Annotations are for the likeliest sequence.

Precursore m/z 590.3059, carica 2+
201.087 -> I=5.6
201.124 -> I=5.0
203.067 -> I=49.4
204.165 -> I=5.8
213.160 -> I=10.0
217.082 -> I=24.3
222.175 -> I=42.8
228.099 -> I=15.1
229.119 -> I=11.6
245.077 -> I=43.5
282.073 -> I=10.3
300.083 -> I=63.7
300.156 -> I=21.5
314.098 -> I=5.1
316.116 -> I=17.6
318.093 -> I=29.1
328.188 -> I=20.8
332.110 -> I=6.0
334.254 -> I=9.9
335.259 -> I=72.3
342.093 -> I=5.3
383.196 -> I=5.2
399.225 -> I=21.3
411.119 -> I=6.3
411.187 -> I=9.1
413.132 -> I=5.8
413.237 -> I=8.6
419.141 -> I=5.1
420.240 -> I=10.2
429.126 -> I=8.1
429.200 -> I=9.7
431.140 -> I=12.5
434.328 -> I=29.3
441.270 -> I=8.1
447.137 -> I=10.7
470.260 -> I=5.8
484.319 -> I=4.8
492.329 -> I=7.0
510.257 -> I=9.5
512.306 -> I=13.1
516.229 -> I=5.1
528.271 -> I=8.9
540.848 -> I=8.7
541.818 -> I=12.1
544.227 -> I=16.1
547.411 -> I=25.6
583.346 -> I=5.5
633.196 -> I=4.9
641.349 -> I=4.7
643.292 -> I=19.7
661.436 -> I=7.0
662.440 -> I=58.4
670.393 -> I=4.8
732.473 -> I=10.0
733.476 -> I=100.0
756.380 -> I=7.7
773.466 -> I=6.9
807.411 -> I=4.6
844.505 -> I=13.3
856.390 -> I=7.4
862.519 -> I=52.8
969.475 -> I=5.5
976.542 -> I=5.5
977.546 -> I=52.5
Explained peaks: 222.18 y2 | 335.26 y3 | 434.33 y4 | 547.41 y5 | 662.44 y6 | 733.48 y7 | 862.52 y8 | 977.55 y9 | 203.07 b2 | 318.09 b3 | 447.14 b4 | 633.20 b6 | 204.17 y2-18 | 844.51 y8-18 | 300.08 b3-18 | 429.13 b4-18 | 419.14 a4 | 201.09 EA internal | 201.12 DL-28 internal | 213.16 LV internal | 217.08 DE-28 internal | 229.12 DL internal | 245.08 DE internal | 300.16 ADL internal | 314.10 SDE-18 internal | 316.12 DEA internal | 328.19 DLV internal | 332.11 SDE internal | 399.23 ADLV internal | 429.20 EADL internal | 431.14 DEAD internal | 441.27 DLVL internal
What it could be: {"DSDEADLVLAK[Label:2H(4)]": 0.99}
Modified residues: a SILAC label on K11 | Formula: C49H78[2H]4N12O21 | Precursor mass error: +0.3 ppm | Source protein: Chromobox protein homolog 3 (CBX3, Q13185)

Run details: The biological source of the sample is Homo sapiens. Sample conditions: strain: Jurkat (CD22BBz CAR clone) co-incubated with NALM6; material: cells; time: 15 min co-incubation; extract: phosphopeptides (TiO2 and Fe-NTA enrichment); fraction: high pH fraction 5. The protease used was trypsin. Fragmentation was carried out by HCD, with Q Exactive HF-X as the instrument.